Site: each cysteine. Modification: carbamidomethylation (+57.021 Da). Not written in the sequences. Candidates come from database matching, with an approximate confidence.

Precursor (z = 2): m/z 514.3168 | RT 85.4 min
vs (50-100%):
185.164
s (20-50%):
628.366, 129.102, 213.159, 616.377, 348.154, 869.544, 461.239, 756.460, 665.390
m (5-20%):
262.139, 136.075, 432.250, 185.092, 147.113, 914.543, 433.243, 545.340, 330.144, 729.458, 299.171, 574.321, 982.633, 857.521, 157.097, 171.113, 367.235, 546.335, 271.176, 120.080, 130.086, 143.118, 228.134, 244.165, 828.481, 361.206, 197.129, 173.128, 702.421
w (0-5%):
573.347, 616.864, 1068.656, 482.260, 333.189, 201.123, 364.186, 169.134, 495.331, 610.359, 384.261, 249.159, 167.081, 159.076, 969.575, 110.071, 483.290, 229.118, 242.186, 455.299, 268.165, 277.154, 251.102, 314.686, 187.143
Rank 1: LGGALALVTGR
Reliability: firm
Close rivals: none
Calculated monoisotopic mass: 1026.6186 Da
Error: +0.5 ppm
Cleavages seen: 7 of 10
Measured neutral mass: 1026.619 Da
Order not fixed by the main ion series: L7-V8, T9-R11
Annotated peaks:
| m/z | ion |
|---|---|
| 143.118 | a2+ |
| 171.113 | b2+ |
| 228.134 | b3+ |
| 271.176 | a4+ |
| 299.171 | b4+ |
| 333.189 | y3+ |
| 455.299 | a6+ |
| 483.290 | b6+ |
| 545.340 | y5+ |
| 616.377 | y6+ |
| 729.458 | y7+ |
| 857.521 | y9+ |
| 914.543 | y10+ |
Probably mixed in: IVPSYLLKPVAVDK [z=3] - y1+ 147.113, b2+ 213.159, y2+ 262.139, y3+ 361.206, y6+ 628.366, y7+ 756.460, y8+ 869.544, y9+ 982.633

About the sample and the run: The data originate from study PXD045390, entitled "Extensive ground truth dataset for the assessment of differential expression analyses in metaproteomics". Digestion: trypsin. Instrument = Orbitrap Exploris 480; fragmentation = HCD.